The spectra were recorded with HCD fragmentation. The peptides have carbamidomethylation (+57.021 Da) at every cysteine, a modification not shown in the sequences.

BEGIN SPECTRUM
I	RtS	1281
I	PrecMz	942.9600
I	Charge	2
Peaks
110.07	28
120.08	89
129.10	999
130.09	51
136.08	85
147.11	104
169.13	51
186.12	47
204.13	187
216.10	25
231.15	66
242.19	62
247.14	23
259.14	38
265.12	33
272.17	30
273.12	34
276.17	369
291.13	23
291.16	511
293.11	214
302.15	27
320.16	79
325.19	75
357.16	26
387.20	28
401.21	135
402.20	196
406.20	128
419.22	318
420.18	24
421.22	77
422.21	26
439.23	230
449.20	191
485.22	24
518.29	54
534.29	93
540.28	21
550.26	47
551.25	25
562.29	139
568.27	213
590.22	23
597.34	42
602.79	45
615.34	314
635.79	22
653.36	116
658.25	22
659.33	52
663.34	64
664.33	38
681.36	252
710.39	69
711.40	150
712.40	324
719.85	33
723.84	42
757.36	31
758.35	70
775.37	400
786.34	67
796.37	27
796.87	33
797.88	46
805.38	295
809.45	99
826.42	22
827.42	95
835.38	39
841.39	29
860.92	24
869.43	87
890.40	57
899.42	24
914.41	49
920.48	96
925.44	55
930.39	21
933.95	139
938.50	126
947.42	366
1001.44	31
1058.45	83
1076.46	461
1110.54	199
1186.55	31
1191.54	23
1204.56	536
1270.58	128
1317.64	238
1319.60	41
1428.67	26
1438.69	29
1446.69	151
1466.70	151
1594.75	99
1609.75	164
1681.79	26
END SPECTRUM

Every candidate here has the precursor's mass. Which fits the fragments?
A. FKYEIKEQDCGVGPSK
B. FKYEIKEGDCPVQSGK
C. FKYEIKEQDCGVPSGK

B, that is, FKYEIKEGDCPVQSGK. Matched b and y ions stand at 18 for A, 33 for B and 24 for C.

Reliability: 99%
Annotation: 120.08: Imm-F, 129.10: y1-H2O, 130.09: y1-NH3, 136.08: Imm-Y, 147.11: y1, 186.12: y2-H2O, 204.13: y2, 216.10: internal QS, 242.19: internal IK, 259.14: b2-NH3, 265.12: internal YE-CO, 273.12: internal QSG, 276.17: b2, 291.16: y3, 293.11: internal YE, 325.19: internal PVQ, 357.16: internal CPV, 401.21: y4-H2O, 402.20: y4-NH3, 406.20: internal YEI, 419.22: y4, 421.22: b3-H2O, 422.21: b3-NH3, 439.23: b3, 485.22: internal CPVQ, 518.29: y5, 534.29: internal KYEI, 540.28: a4, 550.26: b4-H2O, 551.25: b4-NH3, 568.27: b4, 597.34: y6-H2O, 602.79: y11²⁺, 615.34: y6, 635.79: b10²⁺, 653.36: a5, 659.33: y12²⁺, 663.34: b5-H2O, 664.33: b5-NH3, 681.36: b5, 723.84: y13²⁺, 757.36: y7-H2O, 758.35: y7-NH3, 775.37: y7, 796.37: y14-H2O²⁺, 796.87: y14-NH3²⁺, 797.88: b13²⁺, 805.38: y14²⁺, 809.45: b6, 841.39: b14²⁺, 869.43: y15²⁺, 890.40: y8, 920.48: b7-H2O, 930.39: y9-NH3, 933.95: precursor-H2O²⁺, 938.50: b7, 947.42: y9, 1058.45: y10-H2O, 1076.46: y10, 1110.54: b9, 1186.55: y11-H2O, 1204.56: y11, 1270.58: b10, 1317.64: y12, 1428.67: y13-H2O, 1438.69: a12, 1446.69: y13, 1466.70: b12, 1594.75: b13, 1609.75: y14, 1681.79: b14